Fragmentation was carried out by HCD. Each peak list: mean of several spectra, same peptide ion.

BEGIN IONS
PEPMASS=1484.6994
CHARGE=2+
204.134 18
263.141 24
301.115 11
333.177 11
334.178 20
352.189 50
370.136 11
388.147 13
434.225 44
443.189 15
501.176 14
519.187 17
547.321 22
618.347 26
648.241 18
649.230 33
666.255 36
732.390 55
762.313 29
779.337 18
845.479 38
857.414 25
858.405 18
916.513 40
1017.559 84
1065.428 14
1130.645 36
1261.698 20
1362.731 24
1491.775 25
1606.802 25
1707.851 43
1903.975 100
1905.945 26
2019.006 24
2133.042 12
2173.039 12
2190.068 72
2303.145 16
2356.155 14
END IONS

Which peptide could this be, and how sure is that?
ADNSMFIGNDPVTDETMITALNALTEGK
Chance of being right: 99%
Lower-ranked matches: none in contention

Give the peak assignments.
y2 (204.134), b3 (301.115), y3 (333.177), b4-H2O (370.136), b4 (388.147), y4 (434.225), b5-H2O (501.176), b5 (519.187), y6 (618.347), b6-H2O (648.241), b6-NH3 (649.230), b6 (666.255), y7 (732.390), b7-NH3 (762.313), b7 (779.337), y8 (845.479), y9 (916.513), y10 (1017.559), b10 (1065.428), y11 (1130.645), y13 (1362.731), y14 (1491.775), y15 (1606.802), y16 (1707.851), y18 (1903.975), y19 (2019.006), y20 (2133.042), y21-NH3 (2173.039), y21 (2190.068), y22 (2303.145)

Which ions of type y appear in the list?
y2, y3, y4, y6, y7, y8, y9, y10, y11, y13, y14, y15, y16, y18, y19, y20, y21 and y22.